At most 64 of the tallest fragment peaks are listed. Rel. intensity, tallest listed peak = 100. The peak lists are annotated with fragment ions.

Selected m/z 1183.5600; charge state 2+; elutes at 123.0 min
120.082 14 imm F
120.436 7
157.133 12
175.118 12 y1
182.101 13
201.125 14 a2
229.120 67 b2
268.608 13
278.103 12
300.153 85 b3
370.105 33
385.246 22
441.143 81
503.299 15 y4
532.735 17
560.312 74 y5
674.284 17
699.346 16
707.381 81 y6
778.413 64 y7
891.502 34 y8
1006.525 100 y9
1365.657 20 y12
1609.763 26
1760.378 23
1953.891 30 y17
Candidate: LDAITDEENDMLDLAFGLTNR
How sure: very high, 99%
Formula: C100H160N26O38S; Mass error: -2.2 ppm; Explained intensity: 68%; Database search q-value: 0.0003; Observed mass: 2365.105 Da; Residues whose order the peaks leave open: L1-D2, T5-N9, D10-L12, L18-N20

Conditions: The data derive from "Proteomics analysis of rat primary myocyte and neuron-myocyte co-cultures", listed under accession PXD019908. Sample origin: Rattus norvegicus. The sample: material: neonatal cardiomyocyte and sympathetic neuron co-culture cells; treatment: co-culture with sympathetic stellate neurons. The proteins were cleaved with trypsin. Spectra were acquired on Q Exactive.